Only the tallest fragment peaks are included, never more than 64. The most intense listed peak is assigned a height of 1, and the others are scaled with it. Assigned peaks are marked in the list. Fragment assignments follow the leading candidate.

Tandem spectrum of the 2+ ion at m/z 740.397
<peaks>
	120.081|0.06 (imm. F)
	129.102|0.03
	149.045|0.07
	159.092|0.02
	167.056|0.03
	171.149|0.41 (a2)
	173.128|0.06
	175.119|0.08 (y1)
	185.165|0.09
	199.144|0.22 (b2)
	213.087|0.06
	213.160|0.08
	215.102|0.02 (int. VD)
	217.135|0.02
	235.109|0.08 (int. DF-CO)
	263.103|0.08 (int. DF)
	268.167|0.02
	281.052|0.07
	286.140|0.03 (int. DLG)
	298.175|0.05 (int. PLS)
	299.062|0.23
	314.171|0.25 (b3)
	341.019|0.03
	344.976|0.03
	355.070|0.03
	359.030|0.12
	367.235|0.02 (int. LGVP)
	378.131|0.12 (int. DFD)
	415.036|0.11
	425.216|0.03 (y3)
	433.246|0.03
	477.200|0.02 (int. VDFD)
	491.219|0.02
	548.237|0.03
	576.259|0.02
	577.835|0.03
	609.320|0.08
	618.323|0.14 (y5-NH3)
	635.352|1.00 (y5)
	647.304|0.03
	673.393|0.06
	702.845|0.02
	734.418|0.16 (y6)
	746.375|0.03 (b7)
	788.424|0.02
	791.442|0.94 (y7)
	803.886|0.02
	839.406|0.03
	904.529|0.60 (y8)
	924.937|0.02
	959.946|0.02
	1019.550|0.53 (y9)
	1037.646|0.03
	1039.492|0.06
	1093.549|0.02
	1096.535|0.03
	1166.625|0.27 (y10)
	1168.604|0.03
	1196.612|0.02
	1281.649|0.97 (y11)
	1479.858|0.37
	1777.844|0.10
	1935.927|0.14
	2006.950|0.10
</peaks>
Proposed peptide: VVDFDLGVPLSYR 99%
Modifications: none; Molecular formula: C69H106N16O20; Calculated monoisotopic mass: 1478.7769 Da; Share of listed intensity explained: 72%; Backbone bonds with an ion: 9 of 12; Protein: G2/mitotic-specific cyclin-B3 isoform X1 (LOC113493085, A0A7E5VEH9); Protein positions: 383-395; Neutral mass: 1478.779 Da

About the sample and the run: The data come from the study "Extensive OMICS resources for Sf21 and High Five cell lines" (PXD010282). Species in the dataset: Spodoptera frugiperda and Trichoplusia ni. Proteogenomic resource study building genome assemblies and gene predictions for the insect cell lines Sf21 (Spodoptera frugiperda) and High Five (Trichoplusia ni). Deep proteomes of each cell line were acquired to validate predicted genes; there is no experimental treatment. Sample details: strain: High Five; material: cells; extract: tryptic peptides, high pH reversed-phase prefractionated; method: MaxQuant Andromeda peak list, HCD FTMS. Protein digestion was performed with trypsin. The software merged each recognised isotope cluster into one peak at charge 1.